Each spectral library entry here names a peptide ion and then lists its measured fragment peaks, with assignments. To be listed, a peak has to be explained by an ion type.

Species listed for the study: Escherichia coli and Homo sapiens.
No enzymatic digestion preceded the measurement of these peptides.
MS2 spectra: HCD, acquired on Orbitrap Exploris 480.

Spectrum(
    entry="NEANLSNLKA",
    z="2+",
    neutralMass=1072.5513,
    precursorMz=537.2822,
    peaks=[(201.12, 49, "y2-NH3"), (216.10, 94, "a2"), (218.15, 33, "y2"), (226.08, 41, "b2-H2O"), (244.09, 100, "b2"), (315.17, 17, "internal NLS"), (331.23, 15, "y3"), (445.28, 14, "y4"), (532.31, 59, "y5"), (645.39, 27, "y6"), (742.41, 18, "y7-NH3"), (759.44, 65, "y7"), (830.47, 98, "y8")]
)
Certainty: 0.99

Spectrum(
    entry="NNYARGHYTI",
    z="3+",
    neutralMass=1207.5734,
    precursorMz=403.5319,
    peaks=[(110.07, 16, "H immonium"), (132.10, 30, "y1"), (136.08, 100, "Y immonium"), (229.09, 5, "b2"), (233.15, 23, "y2"), (400.22, 6, "y7-H2O 2+"), (409.22, 8, "y7 2+"), (490.75, 6, "y8 2+"), (539.26, 6, "y9-NH3 2+"), (796.35, 6, "b7-NH3"), (813.38, 8, "b7")]
)
Certainty: 0.99

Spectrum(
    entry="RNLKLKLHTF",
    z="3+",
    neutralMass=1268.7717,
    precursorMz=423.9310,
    peaks=[(110.07, 100, "H immonium"), (120.08, 63, "F immonium"), (166.09, 22, "y1"), (267.14, 12, "y2"), (271.15, 10, "b2"), (356.24, 17, "a3"), (384.23, 14, "b3"), (417.93, 25, "precursor-H2O 3+"), (418.26, 15, "precursor-NH3 3+"), (502.33, 38, "b8 2+"), (512.33, 21, "b4"), (645.37, 10, "y5")]
)
Certainty: 0.99

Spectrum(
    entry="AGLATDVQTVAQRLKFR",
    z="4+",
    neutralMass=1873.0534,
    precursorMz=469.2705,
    peaks=[(120.08, 18, "F immonium"), (129.07, 14, "b2"), (143.12, 29, "internal GL-CO"), (145.10, 11, "internal AT-CO"), (155.08, 6, "internal AT-H2O"), (157.13, 12, "internal LA-CO"), (171.11, 18, "internal GL"), (173.09, 11, "internal AT"), (173.13, 8, "internal TV-CO"), (175.12, 13, "y1"), (185.13, 9, "internal LA"), (189.09, 10, "internal TD-CO"), (201.12, 5, "internal TV"), (217.08, 16, "internal TD"), (228.14, 5, "internal VQ"), (242.15, 28, "b3"), (270.11, 11, "internal ATD-H2O"), (288.12, 11, "internal ATD"), (424.27, 6, "y6 2+"), (459.79, 36, "y7 2+"), (509.32, 27, "y8 2+"), (511.25, 7, "b6-H2O"), (529.26, 11, "b6"), (559.84, 100, "y9 2+"), (614.87, 15, "y10-H2O 2+"), (615.36, 44, "y10-NH3 2+"), (623.87, 76, "y10 2+"), (628.33, 6, "b7"), (664.40, 8, "y11-H2O 2+"), (673.41, 37, "y11 2+"), (721.92, 10, "y12-H2O 2+"), (722.41, 14, "y12-NH3 2+"), (730.92, 54, "y12 2+"), (772.44, 6, "y13-H2O 2+"), (772.94, 10, "y13-NH3 2+"), (781.44, 36, "y13 2+"), (807.96, 9, "y14-H2O 2+"), (808.46, 11, "y14-H2O 2+ isotope"), (816.96, 28, "y14 2+")]
)
Certainty: 0.99